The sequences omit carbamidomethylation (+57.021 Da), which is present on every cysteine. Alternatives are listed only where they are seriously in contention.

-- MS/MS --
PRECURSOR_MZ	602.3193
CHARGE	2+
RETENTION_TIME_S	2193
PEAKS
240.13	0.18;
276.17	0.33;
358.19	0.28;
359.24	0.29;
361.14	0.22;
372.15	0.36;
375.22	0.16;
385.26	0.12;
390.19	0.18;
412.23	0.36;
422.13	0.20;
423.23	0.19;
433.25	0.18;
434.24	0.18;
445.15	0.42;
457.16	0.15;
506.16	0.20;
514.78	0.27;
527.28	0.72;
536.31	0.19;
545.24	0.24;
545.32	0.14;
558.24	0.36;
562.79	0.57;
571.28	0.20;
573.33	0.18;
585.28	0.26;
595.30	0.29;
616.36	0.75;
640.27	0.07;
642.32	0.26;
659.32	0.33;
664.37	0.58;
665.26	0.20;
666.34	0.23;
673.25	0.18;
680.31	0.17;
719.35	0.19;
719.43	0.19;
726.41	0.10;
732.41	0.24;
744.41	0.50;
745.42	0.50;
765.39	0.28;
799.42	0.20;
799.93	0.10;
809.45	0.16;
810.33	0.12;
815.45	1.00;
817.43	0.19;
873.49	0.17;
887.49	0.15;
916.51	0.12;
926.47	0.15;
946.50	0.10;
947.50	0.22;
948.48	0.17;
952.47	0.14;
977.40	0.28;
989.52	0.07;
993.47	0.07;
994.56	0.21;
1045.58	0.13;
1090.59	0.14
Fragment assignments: y7 at 815.45 | y5 at 616.36 | y6 at 744.41 | b7 at 659.32 | y3 at 359.24 | y9-NH3++ at 514.78 | b3-H2O at 240.13 | y4 at 545.32 | y9 at 1045.58 | y8 at 946.50
Matches:
1) GTVMAQAWLAR - 0.99
PTMs: none
Elemental formula: C53H86N16O14S
Monoisotopic mass: 1202.6230 Da
Mass error: +0.9 ppm
Explained intensity: 23%
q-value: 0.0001
Source protein: Sel1 repeat family protein (BruAb1_1693, Q57BH2)
Position in protein: 295-305
Species: Brucella abortus
Neutral mass: 1202.624 Da

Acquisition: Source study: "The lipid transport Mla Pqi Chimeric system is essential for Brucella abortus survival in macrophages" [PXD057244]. Organism(s): Brucella abortus. Recorded for this sample: material: cell lysate; extract: Strep-tag affinity pull-down of MpcA (MagStrep XT beads). Protease for the digest: trypsin. Note that the instrument was timsTOF Pro.